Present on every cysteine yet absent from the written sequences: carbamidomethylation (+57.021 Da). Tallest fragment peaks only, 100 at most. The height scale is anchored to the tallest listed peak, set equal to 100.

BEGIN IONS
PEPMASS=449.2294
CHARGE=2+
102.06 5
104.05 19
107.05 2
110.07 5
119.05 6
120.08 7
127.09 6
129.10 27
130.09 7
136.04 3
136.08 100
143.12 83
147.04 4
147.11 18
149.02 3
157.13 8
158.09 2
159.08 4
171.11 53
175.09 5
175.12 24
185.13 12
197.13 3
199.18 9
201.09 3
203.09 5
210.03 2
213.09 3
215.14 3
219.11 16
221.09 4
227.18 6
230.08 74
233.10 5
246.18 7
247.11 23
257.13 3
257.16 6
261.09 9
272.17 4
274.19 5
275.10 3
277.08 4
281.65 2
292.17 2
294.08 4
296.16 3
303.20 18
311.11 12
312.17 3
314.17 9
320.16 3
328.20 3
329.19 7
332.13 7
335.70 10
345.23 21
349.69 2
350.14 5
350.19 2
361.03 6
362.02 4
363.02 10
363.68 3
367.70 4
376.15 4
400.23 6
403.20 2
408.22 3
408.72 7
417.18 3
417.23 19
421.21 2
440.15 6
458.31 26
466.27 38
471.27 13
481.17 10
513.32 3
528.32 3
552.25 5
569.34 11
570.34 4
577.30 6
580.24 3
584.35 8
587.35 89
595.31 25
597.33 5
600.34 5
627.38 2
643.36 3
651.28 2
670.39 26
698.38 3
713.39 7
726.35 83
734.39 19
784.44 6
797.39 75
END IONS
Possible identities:
1. YM[+15.9949]ELAVR (99%)
Precursor error: +1.8 ppm | Share of listed intensity explained: 35% | Bond coverage: 6 of 6 | Source protein: Aspartokinase (C7S16_1268, A0AAW9D5E5) | Protein positions: 399-405 | Taxon: Burkholderia thailandensis | Observed mass: 896.444 Da
Fragment assignments: 102.06 (Imm-E) | 104.05 (Imm-M) | 136.08 (Imm-Y) | 158.09 (y1-NH3) | 175.12 (y1) | 247.11 (b2-CH4SO) | 257.16 (y2-NH3) | 274.19 (y2) | 296.16 (int. ELA-H2O) | 311.11 (b2) | 314.17 (int. ELA) | 328.20 (y3-NH3) | 335.70 (y6-CH4SO++) | 345.23 (y3) | 367.70 (y6++) | 376.15 (b3-CH4SO) | 417.23 (precursor-CH4SO++) | 440.15 (b3) | 458.31 (y4) | 569.34 (y5-H2O) | 587.35 (y5) | 670.39 (y6-CH4SO) | 734.39 (y6)

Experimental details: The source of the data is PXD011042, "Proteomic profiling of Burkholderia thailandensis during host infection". Species listed for the study: Homo sapiens and Burkholderia thailandensis. Experimental condition: extract: total lysate (input); fraction: gel band 9. Enzyme: trypsin. MS instrument: Q Exactive.